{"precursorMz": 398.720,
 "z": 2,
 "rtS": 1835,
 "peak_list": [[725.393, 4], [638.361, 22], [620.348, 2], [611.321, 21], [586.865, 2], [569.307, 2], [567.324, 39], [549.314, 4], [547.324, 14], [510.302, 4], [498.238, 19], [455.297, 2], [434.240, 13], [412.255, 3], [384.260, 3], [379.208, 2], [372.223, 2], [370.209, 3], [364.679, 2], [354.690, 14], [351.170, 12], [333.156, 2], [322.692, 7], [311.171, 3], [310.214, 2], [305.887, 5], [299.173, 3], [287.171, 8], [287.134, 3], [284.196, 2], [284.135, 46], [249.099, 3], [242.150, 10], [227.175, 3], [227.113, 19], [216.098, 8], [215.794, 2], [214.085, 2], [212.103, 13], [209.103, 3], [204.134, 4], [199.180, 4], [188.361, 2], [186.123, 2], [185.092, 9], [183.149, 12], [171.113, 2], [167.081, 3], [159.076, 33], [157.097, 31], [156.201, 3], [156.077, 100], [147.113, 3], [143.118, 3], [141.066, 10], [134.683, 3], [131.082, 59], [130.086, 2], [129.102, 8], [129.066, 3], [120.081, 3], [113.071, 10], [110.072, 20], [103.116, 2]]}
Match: ASAGLLGAH
P(correct): 99%
PTMs: none; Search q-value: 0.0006
Ion assignments:
y1	156.08
a2	131.08
y3	284.14
y6	567.32
b2	159.08
y7	638.36
immonium H	110.07
y2	227.11
b3-H2O	212.10
b2-H2O	141.07
int. AGL	242.15
int. SAG	216.10
y5	510.30
y8	725.39
int. LL-CO	199.18
b4	287.13
int. AG	129.07
int. GL-CO	143.12
y2-H2O	209.10
int. LL	227.18
y4-H2O	379.21
int. GLL	284.20
int. GL	171.11

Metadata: Species: Homo sapiens. Conditions of this sample: material: cerebrospinal fluid. The peptides come from proteins digested with trypsin. Acquisition instrument: Q Exactive HF.